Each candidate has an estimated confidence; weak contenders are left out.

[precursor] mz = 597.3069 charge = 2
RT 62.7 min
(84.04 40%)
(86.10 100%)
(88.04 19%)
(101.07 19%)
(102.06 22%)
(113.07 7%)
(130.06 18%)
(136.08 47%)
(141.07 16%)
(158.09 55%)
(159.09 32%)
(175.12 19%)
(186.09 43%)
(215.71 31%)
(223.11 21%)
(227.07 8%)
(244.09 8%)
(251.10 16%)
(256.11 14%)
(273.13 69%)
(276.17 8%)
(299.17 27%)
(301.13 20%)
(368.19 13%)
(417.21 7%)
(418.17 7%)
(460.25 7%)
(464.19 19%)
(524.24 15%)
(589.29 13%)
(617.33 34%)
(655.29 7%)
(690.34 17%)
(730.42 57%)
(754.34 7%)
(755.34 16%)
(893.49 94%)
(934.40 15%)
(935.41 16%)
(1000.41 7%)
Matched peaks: 175.12 (y(1) +R) | 617.33 (y(6)) | 730.42 (y(7) +L) | 893.49 (y(8) +Y) | 301.13 (b(2) +NW) | 464.19 (b(3) +Y) | 158.09 (y(1)-NH3) | 273.13 (a(2)) | 86.10 (Imm-L/I) | 136.08 (Imm-Y) | 159.09 (Imm-W)
Potential peptides:
1. NWYLNTGGIR	0.90
Error: +0.3 ppm; Matched intensity: 54%; Bond coverage: 4 of 9; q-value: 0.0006; Species: Streptococcus mutans; Residues the ladder does not order: N1-W2, N5-I9

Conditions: Sample: Streptococcus mutans serotype C. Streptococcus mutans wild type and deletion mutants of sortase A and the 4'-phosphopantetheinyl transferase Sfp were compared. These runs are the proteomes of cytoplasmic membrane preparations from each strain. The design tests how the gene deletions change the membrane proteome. Sample conditions: material: cytoplasmic membrane; medium: Terleckyj defined medium; genotype: sfp deletion. Digestion enzyme: trypsin. Data were collected on Q Exactive HF.